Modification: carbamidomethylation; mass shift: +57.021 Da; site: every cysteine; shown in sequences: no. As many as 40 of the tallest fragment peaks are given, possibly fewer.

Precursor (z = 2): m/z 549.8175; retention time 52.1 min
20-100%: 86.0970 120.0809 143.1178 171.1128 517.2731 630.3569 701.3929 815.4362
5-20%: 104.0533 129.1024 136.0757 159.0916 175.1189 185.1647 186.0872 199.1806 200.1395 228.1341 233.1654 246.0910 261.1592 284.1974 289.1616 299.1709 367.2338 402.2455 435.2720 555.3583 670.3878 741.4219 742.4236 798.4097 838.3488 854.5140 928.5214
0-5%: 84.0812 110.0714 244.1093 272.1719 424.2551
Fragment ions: y1 175.12, y2 289.16, y3 402.25, y4 517.27, y5 630.36, y6 701.39, y7 815.44, y8 928.52, b2 171.11, b3 284.20, y7-NH3 798.41, a2 143.12, int. NA 186.09, int. LN-CO 200.14, int. LN 228.13, int. LNA 299.17, L/I immonium 86.10
Top hit: GLLNALDINR
How sure: 0.99
Chemical formula: C47H83N15O15
Monoisotopic mass: 1097.6193 Da
Cleavages seen: 8 of 9
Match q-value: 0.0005
Protein's organism: Psylliodes chrysocephalus
Measured neutral mass: 1097.620 Da
Residues the ladder does not order: G1-L2
Probable co-eluting peptide: MNLADALVPR (2+), giving b2 246.09, y2 272.17, y5 555.36, y6 670.39, y7 741.42, y8 854.51

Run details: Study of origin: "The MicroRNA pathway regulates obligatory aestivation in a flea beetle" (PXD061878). Sample from Psylliodes chrysocephalus. Sample conditions: material: whole body, adult females (pool of 4). Cleaved with trypsin. The fragmentation method was HCD, and the measurements were made on Q Exactive.